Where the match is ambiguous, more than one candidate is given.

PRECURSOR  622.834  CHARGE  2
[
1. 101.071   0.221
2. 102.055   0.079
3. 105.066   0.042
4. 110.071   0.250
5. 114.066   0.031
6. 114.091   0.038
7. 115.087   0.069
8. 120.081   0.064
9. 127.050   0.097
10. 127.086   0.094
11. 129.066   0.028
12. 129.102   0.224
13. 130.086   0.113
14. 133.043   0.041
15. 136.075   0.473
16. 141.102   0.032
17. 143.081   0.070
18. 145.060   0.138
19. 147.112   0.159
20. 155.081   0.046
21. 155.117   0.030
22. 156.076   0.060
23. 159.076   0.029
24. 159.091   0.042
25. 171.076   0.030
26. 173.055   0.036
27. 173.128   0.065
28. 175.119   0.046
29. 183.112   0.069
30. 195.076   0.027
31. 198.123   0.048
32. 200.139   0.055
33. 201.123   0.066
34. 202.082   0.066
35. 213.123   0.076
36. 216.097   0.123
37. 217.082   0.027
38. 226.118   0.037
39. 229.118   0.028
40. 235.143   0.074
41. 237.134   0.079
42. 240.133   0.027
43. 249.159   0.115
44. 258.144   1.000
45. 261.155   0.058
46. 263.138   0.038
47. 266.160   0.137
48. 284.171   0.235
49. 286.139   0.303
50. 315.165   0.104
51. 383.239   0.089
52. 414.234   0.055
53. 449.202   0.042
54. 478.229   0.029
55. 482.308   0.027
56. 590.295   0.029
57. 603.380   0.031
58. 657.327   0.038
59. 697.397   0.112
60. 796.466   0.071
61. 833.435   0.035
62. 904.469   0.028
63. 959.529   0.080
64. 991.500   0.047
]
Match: (+57.02)-DLYVSQVVHK
Certainty: likely, 80%
Runners-up: D(+57.02)LYVSQVVHK (long shot, 10%)
Same sequence; the site is what is uncertain.
Measured neutral mass: 1243.653 Da
Matched peaks (first sequence): 258.144: a(2), 136.075: imm(Y), 286.139: b(2), 110.071: imm(H), 284.171: y(2), 129.102: y(1)-H2O, 101.071: imm(Q), 147.112: y(1), 145.060: a(1), 266.160: y(2)-H2O, 216.097: internal-SQ, 130.086: y(1)-NH3, 697.397: y(6), 315.165: internal-VSQ, 383.239: y(3), 959.529: y(8), 237.134: internal-VH, 235.143: internal-YV-CO, 796.466: y(7), 414.234: internal-VSQV, 449.202: b(3), 263.138: internal-YV, 173.055: b(1), 478.229: internal-YVSQ, 482.308: y(4)

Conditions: The sample derives from Rattus norvegicus. Proteins were cut into peptides with trypsin.